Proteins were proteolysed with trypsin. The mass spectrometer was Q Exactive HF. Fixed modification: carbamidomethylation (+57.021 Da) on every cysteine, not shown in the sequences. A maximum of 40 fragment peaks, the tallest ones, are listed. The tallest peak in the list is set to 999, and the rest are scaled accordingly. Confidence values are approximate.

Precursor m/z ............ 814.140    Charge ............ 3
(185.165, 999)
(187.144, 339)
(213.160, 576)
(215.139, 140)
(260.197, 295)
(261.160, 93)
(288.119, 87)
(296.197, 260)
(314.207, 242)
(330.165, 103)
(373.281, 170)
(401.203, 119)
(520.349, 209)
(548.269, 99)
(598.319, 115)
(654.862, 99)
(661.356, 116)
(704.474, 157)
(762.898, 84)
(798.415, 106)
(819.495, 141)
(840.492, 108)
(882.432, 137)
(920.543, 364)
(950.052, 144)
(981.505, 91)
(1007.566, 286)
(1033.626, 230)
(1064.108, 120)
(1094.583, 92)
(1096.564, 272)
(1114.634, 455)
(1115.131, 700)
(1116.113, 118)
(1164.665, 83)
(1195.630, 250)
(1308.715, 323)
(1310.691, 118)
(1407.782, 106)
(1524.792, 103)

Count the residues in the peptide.
Number of residues: 22.

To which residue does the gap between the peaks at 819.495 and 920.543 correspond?
The two peaks differ by 101.048; this matches threonine (T), residue mass 101.048.

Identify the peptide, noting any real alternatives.
1. IVTIDAARPLEEVITDALFIIK - 99%

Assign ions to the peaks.
a2 at 185.165, y3++ at 187.144, b2 at 213.160, int TI at 215.139, y2 at 260.197, int LF at 261.160, int TDA at 288.119, b3-H2O at 296.197, b3 at 314.207, int TID at 330.165, y3 at 373.281, int TIDA at 401.203, y4 at 520.349, b12++ at 654.862, y6 at 704.474, y7 at 819.495, b8 at 840.492, y8 at 920.543, y17++ at 950.052, y18++ at 1007.566, y9 at 1033.626, y19++ at 1064.108, y20++ at 1114.634, y20++ isotope at 1115.131, b12 at 1308.715, b13 at 1407.782

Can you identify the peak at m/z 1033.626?
mz=1033.626; ion=y9; description=the last 9 residues (ITDALFIIK), charge 1+

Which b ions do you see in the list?
b2, b3, b8, b12 and b13.